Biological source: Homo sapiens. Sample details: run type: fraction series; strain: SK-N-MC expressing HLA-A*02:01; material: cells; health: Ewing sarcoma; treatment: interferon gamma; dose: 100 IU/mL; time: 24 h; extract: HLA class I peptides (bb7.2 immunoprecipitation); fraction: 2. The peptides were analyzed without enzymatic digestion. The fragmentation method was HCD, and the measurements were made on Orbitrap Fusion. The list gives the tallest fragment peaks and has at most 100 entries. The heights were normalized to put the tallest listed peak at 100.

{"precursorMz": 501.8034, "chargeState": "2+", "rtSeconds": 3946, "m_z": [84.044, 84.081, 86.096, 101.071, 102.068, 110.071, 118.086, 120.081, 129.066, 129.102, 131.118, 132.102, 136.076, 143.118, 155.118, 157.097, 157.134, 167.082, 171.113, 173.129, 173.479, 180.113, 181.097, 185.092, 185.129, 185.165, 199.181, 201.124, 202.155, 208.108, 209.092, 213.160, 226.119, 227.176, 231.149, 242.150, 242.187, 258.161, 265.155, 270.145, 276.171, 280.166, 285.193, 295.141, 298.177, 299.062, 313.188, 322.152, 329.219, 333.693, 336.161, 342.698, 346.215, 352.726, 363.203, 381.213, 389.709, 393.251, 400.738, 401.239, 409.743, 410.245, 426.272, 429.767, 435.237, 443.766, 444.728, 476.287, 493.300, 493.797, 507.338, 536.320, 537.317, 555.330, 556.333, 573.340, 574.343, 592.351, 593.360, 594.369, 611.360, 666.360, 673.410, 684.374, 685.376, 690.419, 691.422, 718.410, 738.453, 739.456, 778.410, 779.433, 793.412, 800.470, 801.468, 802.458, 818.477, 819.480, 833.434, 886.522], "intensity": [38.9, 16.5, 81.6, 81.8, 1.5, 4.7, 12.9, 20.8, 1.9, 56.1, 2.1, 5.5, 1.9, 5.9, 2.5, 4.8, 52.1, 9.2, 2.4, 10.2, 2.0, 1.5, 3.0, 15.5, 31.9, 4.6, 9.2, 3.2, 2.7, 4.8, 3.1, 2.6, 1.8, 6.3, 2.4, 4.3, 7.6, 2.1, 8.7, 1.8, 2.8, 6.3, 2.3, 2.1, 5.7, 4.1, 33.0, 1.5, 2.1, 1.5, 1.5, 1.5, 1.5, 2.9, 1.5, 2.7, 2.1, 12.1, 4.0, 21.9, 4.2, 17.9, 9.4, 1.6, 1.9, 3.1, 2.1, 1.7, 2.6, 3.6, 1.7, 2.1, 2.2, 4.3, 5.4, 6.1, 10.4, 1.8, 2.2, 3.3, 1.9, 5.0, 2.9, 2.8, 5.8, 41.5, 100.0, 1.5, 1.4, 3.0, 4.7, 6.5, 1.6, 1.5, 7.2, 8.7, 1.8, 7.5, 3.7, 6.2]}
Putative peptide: ALQPSIKFV
Certainty: firm
Other contenders: n/a
Mods: none
Molecular formula: C48H79N11O12
Theoretical neutral mass: 1001.5910 Da
Cleavages seen: 6 of 8
Protein's organism: Homo sapiens
What each peak is:
y1	118.09
y2	265.16
y3	393.25
y6	690.42
y7	818.48
y7²⁺	409.74
b2	185.13
b3	313.19
b4	410.25
b7	738.45
y7-H2O	800.47
y7-H2O²⁺	400.74
b6-H2O	592.35
a2	157.13
a3	285.19
int(PSI-H2O)	280.17
int(PSI)	298.18
int(SIK)	329.22
int(PSIK)	426.27
int(SIKF)	476.29
int(PSIKF)	573.34
imm Q-NH3	84.04
imm K-NH3	84.08
imm L/I	86.10
imm Q	101.07
imm F	120.08